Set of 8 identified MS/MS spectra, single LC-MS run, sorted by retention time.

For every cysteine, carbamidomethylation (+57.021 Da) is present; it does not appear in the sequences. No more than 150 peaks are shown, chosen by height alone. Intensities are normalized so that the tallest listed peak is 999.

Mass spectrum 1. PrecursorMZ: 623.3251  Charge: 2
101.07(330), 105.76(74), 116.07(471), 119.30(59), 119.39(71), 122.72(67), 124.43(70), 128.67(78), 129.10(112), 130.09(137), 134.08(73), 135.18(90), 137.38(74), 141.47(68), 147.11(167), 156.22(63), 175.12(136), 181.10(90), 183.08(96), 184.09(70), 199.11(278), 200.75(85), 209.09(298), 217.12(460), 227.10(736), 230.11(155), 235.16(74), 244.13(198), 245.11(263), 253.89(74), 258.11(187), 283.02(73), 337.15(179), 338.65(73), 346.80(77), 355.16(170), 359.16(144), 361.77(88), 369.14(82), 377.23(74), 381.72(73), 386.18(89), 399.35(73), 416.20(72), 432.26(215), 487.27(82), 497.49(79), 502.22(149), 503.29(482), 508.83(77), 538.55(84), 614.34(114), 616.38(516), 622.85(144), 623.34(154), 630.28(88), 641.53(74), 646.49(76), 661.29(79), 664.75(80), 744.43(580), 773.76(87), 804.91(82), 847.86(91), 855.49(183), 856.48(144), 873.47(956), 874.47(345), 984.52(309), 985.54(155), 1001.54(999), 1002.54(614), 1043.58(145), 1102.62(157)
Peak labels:
ion	m/z
imm. Q	101.07
a1	116.07
y1-H2O	129.10
y1-NH3	130.09
y1	147.11
a2	217.12
b2-H2O	227.10
TQ internal	230.11
b2	245.11
QE internal	258.11
b3-H2O	355.16
TQE internal	359.16
y3	432.26
b4	502.22
y4	503.29
y5	616.38
b5	630.28
y6	744.43
y7	873.47
y7 iso1	874.47
y8-NH3	984.52
y8	1001.54
y8 iso1	1002.54
Putative IDs: {"(ac)-TTQEQLAREK": "99%"}
PTMs: acetylation on the N-terminus | Elemental formula: C51H88N16O20

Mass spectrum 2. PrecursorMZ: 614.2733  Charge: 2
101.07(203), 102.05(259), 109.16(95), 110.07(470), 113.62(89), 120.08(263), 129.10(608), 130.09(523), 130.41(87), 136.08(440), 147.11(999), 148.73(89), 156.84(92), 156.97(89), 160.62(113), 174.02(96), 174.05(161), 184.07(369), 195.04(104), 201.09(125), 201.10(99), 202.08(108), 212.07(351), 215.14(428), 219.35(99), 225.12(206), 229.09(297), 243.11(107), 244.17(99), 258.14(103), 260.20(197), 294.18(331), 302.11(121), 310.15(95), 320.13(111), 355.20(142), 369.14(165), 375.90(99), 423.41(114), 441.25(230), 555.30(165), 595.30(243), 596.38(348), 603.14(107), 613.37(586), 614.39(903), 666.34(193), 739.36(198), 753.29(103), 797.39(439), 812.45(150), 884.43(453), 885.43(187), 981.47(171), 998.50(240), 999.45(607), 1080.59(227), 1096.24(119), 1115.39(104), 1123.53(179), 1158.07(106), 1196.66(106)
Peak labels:
ion	m/z
imm. Q	101.07
imm. F	120.08
y1-H2O	129.10
y1-NH3	130.09
y1	147.11
a2	201.10
b2-NH3	212.07
b2	229.09
y2	294.18
y3	441.25
y4	555.30
y6	797.39
y7	884.43
y7 iso1	885.43
y8	999.45
Putative IDs: {"NNN(deam)SNQNFFK": "99%"}
PTMs: deamidation on N3 | Elemental formula: C52H74N16O19

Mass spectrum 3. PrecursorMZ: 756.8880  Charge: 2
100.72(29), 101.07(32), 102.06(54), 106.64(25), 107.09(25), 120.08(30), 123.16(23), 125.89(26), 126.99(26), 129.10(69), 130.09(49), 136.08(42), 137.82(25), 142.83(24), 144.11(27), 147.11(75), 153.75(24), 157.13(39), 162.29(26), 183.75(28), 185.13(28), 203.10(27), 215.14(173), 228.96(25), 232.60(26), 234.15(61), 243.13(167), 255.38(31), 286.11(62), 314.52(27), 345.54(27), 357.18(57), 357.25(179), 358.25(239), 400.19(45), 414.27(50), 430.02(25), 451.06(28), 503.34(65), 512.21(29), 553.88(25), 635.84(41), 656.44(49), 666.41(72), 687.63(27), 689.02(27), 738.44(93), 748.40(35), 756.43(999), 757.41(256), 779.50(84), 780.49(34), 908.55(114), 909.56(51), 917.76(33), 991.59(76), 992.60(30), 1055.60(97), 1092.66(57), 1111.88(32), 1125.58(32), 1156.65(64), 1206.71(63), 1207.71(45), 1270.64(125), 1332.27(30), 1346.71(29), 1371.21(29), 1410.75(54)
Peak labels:
ion	m/z
imm. E	102.06
y1-H2O	129.10
y1-NH3	130.09
imm. Y	136.08
y1	147.11
a2	215.14
y2	234.15
b2	243.13
b3	357.18
y4	503.34
y10++	635.84
y5	666.41
y10	1270.64
Putative IDs: {"LENTM(ox)ELYRLSK": "90%"}
PTMs: oxidation on M5 | Elemental formula: C65H109N17O22S

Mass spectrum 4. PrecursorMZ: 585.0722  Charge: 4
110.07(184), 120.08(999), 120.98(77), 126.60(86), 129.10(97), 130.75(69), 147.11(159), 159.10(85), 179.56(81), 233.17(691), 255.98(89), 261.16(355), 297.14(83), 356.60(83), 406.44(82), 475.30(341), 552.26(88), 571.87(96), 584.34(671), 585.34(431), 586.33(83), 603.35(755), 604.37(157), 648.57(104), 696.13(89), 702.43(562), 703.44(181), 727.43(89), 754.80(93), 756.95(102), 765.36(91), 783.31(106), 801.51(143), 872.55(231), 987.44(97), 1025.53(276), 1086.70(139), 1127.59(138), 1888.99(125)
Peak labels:
ion	m/z
imm. H	110.07
imm. F	120.08
y1-H2O	129.10
y1	147.11
y4+++	159.10
a2	233.17
b2	261.16
y5	603.35
y6	702.43
Putative IDs: {"FLVDPRCHPQTIAVVQTRAK picked at isotope +1": "90%"}
PTMs: only the fixed ones | Elemental formula: C103H170N32O28S

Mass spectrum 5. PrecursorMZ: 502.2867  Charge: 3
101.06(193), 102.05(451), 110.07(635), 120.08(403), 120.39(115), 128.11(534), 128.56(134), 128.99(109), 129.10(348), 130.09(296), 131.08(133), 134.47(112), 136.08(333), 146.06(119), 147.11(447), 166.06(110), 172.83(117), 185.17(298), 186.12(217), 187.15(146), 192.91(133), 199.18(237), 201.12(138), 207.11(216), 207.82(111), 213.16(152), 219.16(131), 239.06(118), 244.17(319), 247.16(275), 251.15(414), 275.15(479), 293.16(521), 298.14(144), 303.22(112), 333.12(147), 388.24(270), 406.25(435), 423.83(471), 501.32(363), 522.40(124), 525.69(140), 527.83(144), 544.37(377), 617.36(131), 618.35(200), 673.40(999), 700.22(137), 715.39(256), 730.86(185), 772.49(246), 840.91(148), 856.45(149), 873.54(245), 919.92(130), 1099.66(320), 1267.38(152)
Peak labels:
ion	m/z
imm. E	102.05
imm. H	110.07
a1	128.11
y1-H2O	129.10
y1-NH3	130.09
y1	147.11
b2-H2O	275.15
b2	293.16
y2	303.22
b3-H2O	388.24
b3	406.25
y4	544.37
y5	673.40
b6-H2O	715.39
Putative IDs: {"(ac)-IHLPETVEQLRK": "90%"}
PTMs: acetylation on the N-terminus | Elemental formula: C67H113N19O20

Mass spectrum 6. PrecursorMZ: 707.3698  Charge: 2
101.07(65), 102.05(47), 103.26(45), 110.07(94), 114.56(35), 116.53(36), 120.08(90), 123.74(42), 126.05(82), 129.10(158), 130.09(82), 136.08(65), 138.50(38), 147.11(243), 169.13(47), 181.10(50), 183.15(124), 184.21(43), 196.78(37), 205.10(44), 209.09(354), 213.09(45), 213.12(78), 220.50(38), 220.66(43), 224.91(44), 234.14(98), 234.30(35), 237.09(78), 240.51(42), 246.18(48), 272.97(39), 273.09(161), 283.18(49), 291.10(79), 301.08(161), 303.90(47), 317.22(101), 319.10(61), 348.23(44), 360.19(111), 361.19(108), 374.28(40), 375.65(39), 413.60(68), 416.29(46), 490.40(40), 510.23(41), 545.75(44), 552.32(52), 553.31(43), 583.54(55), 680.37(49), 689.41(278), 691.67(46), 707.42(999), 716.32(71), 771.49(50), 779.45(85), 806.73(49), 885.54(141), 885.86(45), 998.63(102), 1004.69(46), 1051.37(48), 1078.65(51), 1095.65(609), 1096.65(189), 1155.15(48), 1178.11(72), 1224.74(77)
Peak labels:
ion	m/z
imm. Q	101.07
y1-H2O	129.10
y1-NH3	130.09
y1	147.11
y2	246.18
a2	291.10
b2-H2O	301.08
y3	317.22
b2	319.10
y4	416.29
PLNNL internal	552.32
PLNNLQ internal	680.37
y7	771.49
y10-NH3	1078.65
y10	1095.65
y10 iso1	1096.65
Putative IDs: {"(ac)-M(ox)EPLNNLQVAVK": "90%"}
PTMs: acetylation on the N-terminus and oxidation on M1 | Elemental formula: C61H104N16O20S

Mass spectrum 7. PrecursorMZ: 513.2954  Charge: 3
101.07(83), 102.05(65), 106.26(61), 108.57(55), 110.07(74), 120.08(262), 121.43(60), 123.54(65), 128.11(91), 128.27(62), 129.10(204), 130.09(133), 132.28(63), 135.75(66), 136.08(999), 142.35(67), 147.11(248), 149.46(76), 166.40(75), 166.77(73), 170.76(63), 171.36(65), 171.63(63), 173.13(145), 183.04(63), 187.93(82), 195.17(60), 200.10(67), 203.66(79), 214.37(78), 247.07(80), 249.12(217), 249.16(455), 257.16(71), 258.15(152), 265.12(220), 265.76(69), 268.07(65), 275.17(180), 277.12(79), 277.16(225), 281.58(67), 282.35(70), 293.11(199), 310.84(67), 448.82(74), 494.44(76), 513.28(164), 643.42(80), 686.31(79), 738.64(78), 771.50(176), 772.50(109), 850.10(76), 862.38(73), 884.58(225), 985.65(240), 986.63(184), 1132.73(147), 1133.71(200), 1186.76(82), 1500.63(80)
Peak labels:
ion	m/z
imm. Q	101.07
imm. E	102.05
imm. F	120.08
y1-H2O	129.10
y1-NH3	130.09
imm. Y	136.08
y1	147.11
a2	249.16
y2-H2O	257.16
y2-NH3	258.15
y2	275.17
b2	277.16
y5	643.42
Putative IDs: {"IYEFTLQRIVQK": "90%"}
PTMs: none | Elemental formula: C72H116N18O19

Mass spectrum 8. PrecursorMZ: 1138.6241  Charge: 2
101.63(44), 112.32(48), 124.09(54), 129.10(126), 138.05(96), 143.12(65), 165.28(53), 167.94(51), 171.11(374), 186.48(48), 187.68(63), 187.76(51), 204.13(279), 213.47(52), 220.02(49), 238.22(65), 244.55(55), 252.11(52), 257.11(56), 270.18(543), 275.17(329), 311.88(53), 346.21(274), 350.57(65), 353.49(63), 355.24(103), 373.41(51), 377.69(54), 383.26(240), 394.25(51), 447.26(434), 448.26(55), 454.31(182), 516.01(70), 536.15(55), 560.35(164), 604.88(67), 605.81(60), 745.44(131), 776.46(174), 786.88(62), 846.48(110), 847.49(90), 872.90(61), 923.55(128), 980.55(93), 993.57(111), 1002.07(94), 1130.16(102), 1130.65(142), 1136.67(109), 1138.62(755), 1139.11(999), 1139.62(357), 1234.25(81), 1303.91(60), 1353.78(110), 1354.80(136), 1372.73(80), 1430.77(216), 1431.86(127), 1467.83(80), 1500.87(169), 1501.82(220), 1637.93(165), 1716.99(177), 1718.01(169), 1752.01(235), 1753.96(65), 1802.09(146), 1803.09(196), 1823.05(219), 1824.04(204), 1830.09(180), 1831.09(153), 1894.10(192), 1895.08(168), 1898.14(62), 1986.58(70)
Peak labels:
ion	m/z
y1-H2O	129.10
a2	143.12
b2	171.11
y2	204.13
b3	270.18
y3	275.17
y4	346.21
b4	383.26
y5	447.26
y5 iso1	448.26
b5	454.31
y6	560.35
parent++	1138.62
parent++ iso1	1139.11
parent++ iso2	1139.62
b13	1430.77
Putative IDs: {"AVVLAANHFGRFFTGQITAAGK": "90%"}
PTMs: none | Elemental formula: C105H162N30O27

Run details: The biological material was derived from Homo sapiens. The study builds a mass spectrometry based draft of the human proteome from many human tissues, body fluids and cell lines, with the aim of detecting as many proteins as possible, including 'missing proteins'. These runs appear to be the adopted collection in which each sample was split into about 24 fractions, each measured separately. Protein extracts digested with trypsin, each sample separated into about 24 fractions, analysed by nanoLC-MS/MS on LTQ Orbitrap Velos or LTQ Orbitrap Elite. Proteins were subjected to digestion with trypsin. Which fragmentation method? HCD.